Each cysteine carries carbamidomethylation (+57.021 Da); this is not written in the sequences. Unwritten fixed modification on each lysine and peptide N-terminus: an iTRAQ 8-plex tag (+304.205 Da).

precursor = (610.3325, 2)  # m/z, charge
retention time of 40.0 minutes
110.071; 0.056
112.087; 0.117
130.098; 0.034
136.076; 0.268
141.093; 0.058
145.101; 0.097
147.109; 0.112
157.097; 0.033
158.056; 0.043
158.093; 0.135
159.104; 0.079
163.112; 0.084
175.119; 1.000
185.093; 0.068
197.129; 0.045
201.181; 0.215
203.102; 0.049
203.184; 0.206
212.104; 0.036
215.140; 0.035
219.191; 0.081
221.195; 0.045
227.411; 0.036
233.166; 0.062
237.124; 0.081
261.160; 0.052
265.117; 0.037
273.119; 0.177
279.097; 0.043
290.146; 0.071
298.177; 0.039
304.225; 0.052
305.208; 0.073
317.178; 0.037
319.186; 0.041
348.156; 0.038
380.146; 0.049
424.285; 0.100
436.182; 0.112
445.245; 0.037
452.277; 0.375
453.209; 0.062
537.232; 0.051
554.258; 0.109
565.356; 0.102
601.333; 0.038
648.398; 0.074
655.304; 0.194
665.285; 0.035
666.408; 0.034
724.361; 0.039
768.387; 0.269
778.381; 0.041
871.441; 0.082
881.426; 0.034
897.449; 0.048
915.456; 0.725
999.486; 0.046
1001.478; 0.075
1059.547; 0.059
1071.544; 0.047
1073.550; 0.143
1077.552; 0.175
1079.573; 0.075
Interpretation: FLTTYDR
Assignment confidence: 99%
Calculated monoisotopic mass: 1218.6551 Da
Mass error: -3.8 ppm
Intensity explained: 52%
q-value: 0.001
Interpreted peaks:
m/z 112.087: immonium R-NH3
m/z 136.076: immonium Y
m/z 158.093: y1-NH3
m/z 175.119: y1
m/z 185.093: internal TT-H2O
m/z 197.129: internal LT-H2O
m/z 203.102: internal TT
m/z 215.140: internal LT
m/z 237.124: internal TY-CO
m/z 265.117: internal TY
m/z 273.119: y2-NH3
m/z 279.097: internal YD
m/z 290.146: y2
m/z 380.146: internal TYD
m/z 424.285: a1
m/z 436.182: y3-NH3
m/z 452.277: b1
m/z 453.209: y3
m/z 537.232: y4-NH3
m/z 554.258: y4
m/z 601.333: prec-H2O^2
m/z 648.398: b3-H2O
m/z 655.304: y5
m/z 666.408: b3
m/z 768.387: y6

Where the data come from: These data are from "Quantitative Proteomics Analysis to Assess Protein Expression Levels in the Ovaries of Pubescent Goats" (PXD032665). The sample derives from Capra hircus. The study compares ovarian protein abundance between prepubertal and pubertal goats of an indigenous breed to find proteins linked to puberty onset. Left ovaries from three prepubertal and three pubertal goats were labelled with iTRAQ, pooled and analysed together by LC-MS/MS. Sample details: strain: Anhui white goat; material: ovary; itraq mix: prepubertal and pubertal ovaries. Proteins were cut into peptides with trypsin. These spectra were measured on Q Exactive HF.